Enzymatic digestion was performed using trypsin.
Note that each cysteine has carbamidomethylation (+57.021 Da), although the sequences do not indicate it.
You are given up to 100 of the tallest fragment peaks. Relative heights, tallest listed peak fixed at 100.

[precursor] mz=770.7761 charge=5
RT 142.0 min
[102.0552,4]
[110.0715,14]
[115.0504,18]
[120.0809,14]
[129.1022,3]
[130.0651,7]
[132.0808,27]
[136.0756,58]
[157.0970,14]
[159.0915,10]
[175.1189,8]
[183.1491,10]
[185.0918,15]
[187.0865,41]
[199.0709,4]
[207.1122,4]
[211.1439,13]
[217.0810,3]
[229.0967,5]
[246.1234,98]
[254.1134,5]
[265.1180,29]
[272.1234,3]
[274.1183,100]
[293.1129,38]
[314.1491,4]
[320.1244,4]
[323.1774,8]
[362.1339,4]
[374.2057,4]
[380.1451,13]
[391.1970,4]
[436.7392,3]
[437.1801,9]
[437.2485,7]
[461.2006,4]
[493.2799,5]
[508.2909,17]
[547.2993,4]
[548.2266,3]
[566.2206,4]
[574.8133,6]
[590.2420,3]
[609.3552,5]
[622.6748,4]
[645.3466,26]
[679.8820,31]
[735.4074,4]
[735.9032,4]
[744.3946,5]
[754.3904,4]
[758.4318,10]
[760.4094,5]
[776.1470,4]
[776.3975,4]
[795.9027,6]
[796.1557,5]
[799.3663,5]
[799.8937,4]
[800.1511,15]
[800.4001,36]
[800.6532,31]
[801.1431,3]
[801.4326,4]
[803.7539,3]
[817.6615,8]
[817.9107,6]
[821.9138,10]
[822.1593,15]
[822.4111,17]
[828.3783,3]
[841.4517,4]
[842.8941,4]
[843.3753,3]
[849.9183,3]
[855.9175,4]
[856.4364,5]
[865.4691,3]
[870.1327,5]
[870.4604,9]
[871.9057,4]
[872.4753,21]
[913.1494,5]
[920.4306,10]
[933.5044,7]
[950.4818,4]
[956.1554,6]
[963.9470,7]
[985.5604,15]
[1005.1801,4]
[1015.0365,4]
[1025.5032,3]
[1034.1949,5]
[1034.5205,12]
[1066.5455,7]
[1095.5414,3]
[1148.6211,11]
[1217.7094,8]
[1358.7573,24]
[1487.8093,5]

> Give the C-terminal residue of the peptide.
R = arginine.

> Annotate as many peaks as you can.
- y(1), 175.1189
- y(3), 437.2485
- y(4), 508.2909
- y(5), 645.3466
- y(5)^2, 323.1774
- y(6), 758.4318
- y(7), 872.4753
- y(7)^2, 436.7392
- y(8), 985.5604
- y(8)^2, 493.2799
- y(9), 1148.6211
- y(9)^2, 574.8133
- y(11), 1358.7573
- y(11)^2, 679.8820
- y(12), 1487.8093
- y(12)^2, 744.3946
- y(15)^2, 933.5044
- y(15)^3, 622.6748
- y(16)^2, 1015.0365
- y(18)^3, 760.4094
- y(21)^3, 870.1327
- y(22)^3, 913.1494
- y(23)^3, 956.1554
- y(24)^3, 1005.1801
- y(25)^3, 1034.1949
- y(26)^3, 1066.5455
- y(27)^3, 1095.5414
- b(2), 274.1183
- b(3), 437.1801
- b(4), 566.2206
- y(12)-H2O^2, 735.4074
- y(12)-NH3^2, 735.9032
- a(2), 246.1234
- SP-CO internal, 157.0970
- PL-CO internal, 183.1491
- SP internal, 185.0918
- ES-H2O internal, 199.0709
- PL internal, 211.1439
- ES internal, 217.0810
- SPS-H2O internal, 254.1134
- YE-CO internal, 265.1180
- SPS internal, 272.1234
- YE internal, 293.1129
- YES-H2O internal, 362.1339
- PLY internal, 374.2057
- YES internal, 380.1451
- YLN internal, 391.1970
- PSFE internal, 461.2006
- PSFEE internal, 590.2420
- Imm-E, 102.0552
- Imm-H, 110.0715
- Imm-F, 120.0809
- Imm-Y, 136.0756
- Imm-W, 159.0915
- y(21)^3 13C, 870.4604
- y(25)^3 13C, 1034.5205

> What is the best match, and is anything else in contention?
SWYESPSFEESLEHIYHQLEPLYLNLHAYVR
Reliability: 0.99

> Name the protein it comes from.
Angiotensin-converting enzyme (Ace, P09470), residues 234 to 264.

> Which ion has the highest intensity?
m/z 274.1183 corresponds to b(2), i.e. the first 2 residues (SW), charge 1+.

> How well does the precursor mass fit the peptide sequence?
The deviation from the calculated m/z of 770.7768 is -0.9 ppm.